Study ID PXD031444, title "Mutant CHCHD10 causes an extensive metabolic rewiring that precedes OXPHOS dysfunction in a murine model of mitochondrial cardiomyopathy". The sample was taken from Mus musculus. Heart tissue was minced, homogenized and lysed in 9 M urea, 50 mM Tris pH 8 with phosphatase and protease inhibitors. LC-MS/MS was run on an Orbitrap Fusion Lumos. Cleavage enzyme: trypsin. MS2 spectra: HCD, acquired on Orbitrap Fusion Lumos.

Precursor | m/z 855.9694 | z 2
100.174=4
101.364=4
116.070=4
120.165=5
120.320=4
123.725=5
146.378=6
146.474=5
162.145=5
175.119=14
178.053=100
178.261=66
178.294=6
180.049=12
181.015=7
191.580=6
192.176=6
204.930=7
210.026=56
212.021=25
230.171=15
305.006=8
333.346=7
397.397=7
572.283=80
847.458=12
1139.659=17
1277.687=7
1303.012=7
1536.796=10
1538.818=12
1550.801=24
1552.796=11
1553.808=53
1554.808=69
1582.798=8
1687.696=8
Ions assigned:
| m/z | ion |
|---|---|
| 175.119 | y1 |
| 572.283 | y4 |
| 1277.687 | y8 |
| 1139.659 | b5 |
| 847.458 | precursor-NH3++ |
Plausible peptides:
  [+304.2071]-EGK[+304.2071]TDYYAR (fairly high, 90%)
PTMs: a TMTpro tag on the N-terminus and a TMTpro tag on K3; Calculated monoisotopic mass: 1709.9234 Da; Matched intensity: 19%; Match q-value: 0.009; Taxon: Mus musculus; Precursor neutral mass: 1709.924 Da; Residues whose order the peaks leave open: G2-D5, Y6-A8